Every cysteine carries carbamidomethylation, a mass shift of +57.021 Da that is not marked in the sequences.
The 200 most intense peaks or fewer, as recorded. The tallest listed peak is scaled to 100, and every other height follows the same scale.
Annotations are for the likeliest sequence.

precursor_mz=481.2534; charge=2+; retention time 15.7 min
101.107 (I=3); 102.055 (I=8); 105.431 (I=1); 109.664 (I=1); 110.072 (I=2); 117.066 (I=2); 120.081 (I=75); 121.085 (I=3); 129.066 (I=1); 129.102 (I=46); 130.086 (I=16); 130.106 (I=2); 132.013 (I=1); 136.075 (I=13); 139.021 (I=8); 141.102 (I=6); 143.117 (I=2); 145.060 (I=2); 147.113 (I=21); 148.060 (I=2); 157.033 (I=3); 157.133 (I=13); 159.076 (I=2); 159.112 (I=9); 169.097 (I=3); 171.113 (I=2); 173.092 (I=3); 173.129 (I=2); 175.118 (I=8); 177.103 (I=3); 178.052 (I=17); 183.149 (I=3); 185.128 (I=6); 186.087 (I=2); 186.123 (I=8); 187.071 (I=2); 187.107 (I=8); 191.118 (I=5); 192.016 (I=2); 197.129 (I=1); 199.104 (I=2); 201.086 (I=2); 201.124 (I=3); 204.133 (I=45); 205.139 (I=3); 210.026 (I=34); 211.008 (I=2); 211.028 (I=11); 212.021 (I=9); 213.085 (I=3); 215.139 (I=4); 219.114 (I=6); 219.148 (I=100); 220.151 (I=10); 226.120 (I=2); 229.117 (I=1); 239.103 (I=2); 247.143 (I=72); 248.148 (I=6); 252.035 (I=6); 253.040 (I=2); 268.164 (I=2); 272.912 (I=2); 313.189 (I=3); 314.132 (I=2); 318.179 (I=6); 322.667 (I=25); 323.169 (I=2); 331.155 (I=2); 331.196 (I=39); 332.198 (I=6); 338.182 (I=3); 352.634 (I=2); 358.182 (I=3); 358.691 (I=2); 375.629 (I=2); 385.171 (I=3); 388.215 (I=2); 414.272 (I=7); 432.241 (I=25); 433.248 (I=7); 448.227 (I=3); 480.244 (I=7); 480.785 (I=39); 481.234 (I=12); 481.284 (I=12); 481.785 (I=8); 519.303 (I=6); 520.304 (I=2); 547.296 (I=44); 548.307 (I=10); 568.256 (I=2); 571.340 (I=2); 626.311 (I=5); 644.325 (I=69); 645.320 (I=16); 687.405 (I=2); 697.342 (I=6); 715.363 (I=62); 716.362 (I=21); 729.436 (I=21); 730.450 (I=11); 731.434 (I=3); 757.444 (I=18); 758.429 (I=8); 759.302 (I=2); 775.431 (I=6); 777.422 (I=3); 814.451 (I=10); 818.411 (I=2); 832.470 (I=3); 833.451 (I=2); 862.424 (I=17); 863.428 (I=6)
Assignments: K immonium 101.107 | F immonium 120.081 | F immonium M+1 121.085 | y1-H2O 129.102 | y1-NH3 130.086 | y1-H2O M+1 130.106 | int. AP-CO 141.102 | y1 147.113 | int. AP 169.097 | int. TP-CO 171.113 | int. TP 199.104 | int. PD 213.085 | a2 219.148 | a2 M+1 220.151 | b2 247.143 | b2 M+1 248.148 | y3-H2O 313.189 | int. PDT 314.132 | b3 318.179 | y6++ 322.667 | y6++ M+1 323.169 | y3 331.196 | y3 M+1 332.198 | y7++ 358.182 | int. APDT 385.171 | y4 432.241 | y4 M+1 433.248 | y6-H2O 626.311 | y6 644.325 | y7-H2O 697.342 | y7 715.363 | y7 M+1 716.362 | y8 862.424 | y8 M+1 863.428
First choice: VFAPDTPSK
Estimated probability: 0.99
Modified residues: none
Calculated monoisotopic mass: 960.4916 Da
Mass error: +0.6 ppm
Explained intensity: 55%
Cleavages seen: 6 of 8
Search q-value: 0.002
From protein: Para-nitrobenzyl esterase (pnbA, P37967)
Protein's organism: Bacillus subtilis
Precursor neutral mass: 960.492 Da
Termini: one end was not made by the enzyme

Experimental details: Material from Bacillus subtilis was analysed. Recorded for this sample: strain: NCIB3610. Peptides were generated by digestion with trypsin. The experiment used Q Exactive as its mass spectrometer.